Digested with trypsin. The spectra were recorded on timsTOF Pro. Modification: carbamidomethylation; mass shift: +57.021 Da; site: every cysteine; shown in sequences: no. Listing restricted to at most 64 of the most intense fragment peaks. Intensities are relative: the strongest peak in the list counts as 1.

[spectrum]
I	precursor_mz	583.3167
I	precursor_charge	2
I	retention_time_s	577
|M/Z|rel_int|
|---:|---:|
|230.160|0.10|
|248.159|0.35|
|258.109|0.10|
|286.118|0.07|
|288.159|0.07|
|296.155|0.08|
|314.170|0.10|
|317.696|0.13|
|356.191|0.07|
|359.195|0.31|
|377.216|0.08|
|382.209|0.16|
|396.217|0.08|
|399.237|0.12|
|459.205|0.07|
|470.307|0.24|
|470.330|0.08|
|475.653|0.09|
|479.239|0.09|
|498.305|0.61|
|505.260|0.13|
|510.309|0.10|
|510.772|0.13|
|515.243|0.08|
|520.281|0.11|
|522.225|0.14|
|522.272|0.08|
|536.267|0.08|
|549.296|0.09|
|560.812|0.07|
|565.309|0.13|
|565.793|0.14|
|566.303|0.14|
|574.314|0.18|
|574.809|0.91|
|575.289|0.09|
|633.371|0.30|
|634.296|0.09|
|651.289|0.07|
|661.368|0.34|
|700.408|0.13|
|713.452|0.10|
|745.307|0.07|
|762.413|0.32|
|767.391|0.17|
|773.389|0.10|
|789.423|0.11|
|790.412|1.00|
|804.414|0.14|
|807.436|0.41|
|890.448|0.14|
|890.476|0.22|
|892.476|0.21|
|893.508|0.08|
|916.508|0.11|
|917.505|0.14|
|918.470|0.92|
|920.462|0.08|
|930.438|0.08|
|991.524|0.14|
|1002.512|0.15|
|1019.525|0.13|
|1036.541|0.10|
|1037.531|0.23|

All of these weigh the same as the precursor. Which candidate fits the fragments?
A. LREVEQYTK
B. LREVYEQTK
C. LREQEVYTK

LREVYEQTK, choice B. The number of matched b and y ions is 7 for A, 9 for B and 5 for C.

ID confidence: 98%
Peaks accounted for:
- 248.159: y2
- 505.260: y4
- 767.391: y6
- 399.237: b3
- 498.305: b4
- 661.368: b5
- 790.412: b6
- 918.470: b7
- 1019.525: b8
- 359.195: y3-NH3
- 651.289: y5-NH3
- 382.209: b3-NH3
- 773.389: b6-NH3
- 470.307: a4
- 633.371: a5
- 762.413: a6
- 890.476: a7
- 991.524: a8
- 574.314: prec-H2O²⁺
- 574.809: prec-NH3²⁺
- 258.109: int(EQ)
- 522.225: int(YEQT)